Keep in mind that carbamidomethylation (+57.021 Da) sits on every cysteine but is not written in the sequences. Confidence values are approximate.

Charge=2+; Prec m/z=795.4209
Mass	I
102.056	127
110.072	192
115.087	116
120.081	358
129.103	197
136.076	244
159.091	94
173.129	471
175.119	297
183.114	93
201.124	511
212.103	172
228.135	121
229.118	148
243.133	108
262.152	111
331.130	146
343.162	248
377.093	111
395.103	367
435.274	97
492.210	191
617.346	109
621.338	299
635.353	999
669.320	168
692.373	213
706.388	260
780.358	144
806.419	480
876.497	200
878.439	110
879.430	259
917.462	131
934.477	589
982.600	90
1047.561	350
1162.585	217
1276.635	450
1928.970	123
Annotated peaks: 102.056 [immonium E], 120.081 [immonium F], 173.129 [a2+], 175.119 [y1+], 183.114 [b2-H2O+], 201.124 [b2+], 228.135 [int LN], 229.118 [int DL], 343.162 [int LND], 435.274 [y3+], 621.338 [y5+], 692.373 [y6+], 806.419 [y7+], 934.477 [y8+], 1047.561 [y9+], 1162.585 [y10+], 1276.635 [y11+]
Putative peptide: SLLNDLQNAGEFLR [firm, 99%]
PTMs: none
Molecular formula: C69H112N20O23
Precursor error: +4.0 ppm
Intensity explained: 52%
Cleavages seen: 10 of 13
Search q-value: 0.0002
Precursor neutral mass: 1588.827 Da

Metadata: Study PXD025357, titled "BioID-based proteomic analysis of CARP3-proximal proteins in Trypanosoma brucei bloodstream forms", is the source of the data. Material from Trypanosoma brucei was analysed. Sample conditions: material: cells; time: bloodstream form. Proteins were digested with trypsin. Measured on Q Exactive. Fragment peaks have been charge-reduced to 1+ wherever their charge could be determined.